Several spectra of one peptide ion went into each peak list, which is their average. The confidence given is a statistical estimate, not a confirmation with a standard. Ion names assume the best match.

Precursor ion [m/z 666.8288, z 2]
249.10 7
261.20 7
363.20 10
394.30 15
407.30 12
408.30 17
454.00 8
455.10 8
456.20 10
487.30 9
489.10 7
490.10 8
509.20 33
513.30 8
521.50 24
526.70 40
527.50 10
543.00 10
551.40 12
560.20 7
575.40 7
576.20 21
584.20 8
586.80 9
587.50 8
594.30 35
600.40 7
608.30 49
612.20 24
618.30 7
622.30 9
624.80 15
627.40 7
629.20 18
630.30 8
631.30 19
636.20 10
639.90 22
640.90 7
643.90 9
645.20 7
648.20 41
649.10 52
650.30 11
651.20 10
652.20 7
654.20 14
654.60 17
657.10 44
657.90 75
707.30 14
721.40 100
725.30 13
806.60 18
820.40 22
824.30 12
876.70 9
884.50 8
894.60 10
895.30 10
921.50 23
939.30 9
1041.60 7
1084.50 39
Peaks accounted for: {"509.20": "y5", "608.30": "y6 +V", "721.40": "y7 +L", "820.40": "y8 +V", "921.50": "y9 +T", "1084.50": "y10 +Y", "543.00": "y10 2+", "249.10": "b2 +FT", "513.30": "b4 +YT", "612.20": "b5 +V", "725.30": "b6 +L", "594.30": "b5-H2O", "707.30": "b6-H2O", "394.30": "y4 or b3-H2O", "657.90": "precursor-H2O 2+"}
Proposed peptides:
1) FTYTVLVDGCSK, firm, 99%
Mods: none | Elemental formula: C60H93N13O19S | Theoretical neutral mass: 1331.6431 Da | Share of listed intensity explained: 41% | Cleavages seen: 6 of 11 | Protein: Collagen alpha-2(I) chain (Col1a2, P02466) | Taxon: Rattus norvegicus | Residues whose order the peaks leave open: F1-T2, D8-K12

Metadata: Sample from Rattus norvegicus. The data were collected using CID fragmentation. Fragment tolerance: 0.5 m/z.